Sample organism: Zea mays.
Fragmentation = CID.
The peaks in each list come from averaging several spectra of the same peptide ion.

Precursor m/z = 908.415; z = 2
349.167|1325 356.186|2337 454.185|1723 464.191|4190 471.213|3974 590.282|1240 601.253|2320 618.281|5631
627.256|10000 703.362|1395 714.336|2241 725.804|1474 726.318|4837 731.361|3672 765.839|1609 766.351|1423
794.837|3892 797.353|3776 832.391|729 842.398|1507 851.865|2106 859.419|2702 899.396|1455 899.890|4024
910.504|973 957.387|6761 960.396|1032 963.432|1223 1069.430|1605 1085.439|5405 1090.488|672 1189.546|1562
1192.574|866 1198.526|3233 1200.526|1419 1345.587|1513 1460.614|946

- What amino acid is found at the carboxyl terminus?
  K = lysine.

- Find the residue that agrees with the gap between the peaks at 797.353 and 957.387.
  The gap equals 160.034 and corresponds to cysteine (C) with carbamidomethylation, which has a residue mass of 160.031.

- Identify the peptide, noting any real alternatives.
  {"LNQDFLQC[Carbamidomethyl]AVYDSDK": "99%"}

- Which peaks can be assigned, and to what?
  y_5+ = 627.256; y_8+ = 957.387; b_5+ = 618.281; y_9+ = 1085.439; y_6+ = 726.318; y_4+ = 464.191; prec-NH3++ = 899.890; b_4+ = 471.213; y_13++ = 794.837; y_7+ = 797.353; b_6+ = 731.361; y_10+ = 1198.526; b_7+ = 859.419; b_3+ = 356.186; b_5-NH3+ = 601.253; b_6-NH3+ = 714.336; y_14++ = 851.865; b_4-NH3+ = 454.185; b_10+ = 1189.546; y_11+ = 1345.587; b_7-NH3+ = 842.398; prec-H2O++ = 899.396; a_6+ = 703.362; y_3+ = 349.167; a_5+ = 590.282; y_12+ = 1460.614; b_9+ = 1090.488

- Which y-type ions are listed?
  y3, y4, y5, y6, y7, y8, y9, y10, y11, y12, y13 and y14.

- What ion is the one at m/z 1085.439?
  The signal at m/z 1085.439 corresponds to y_9+, namely the last 9 residues (QCAVYDSDK), charge 1+.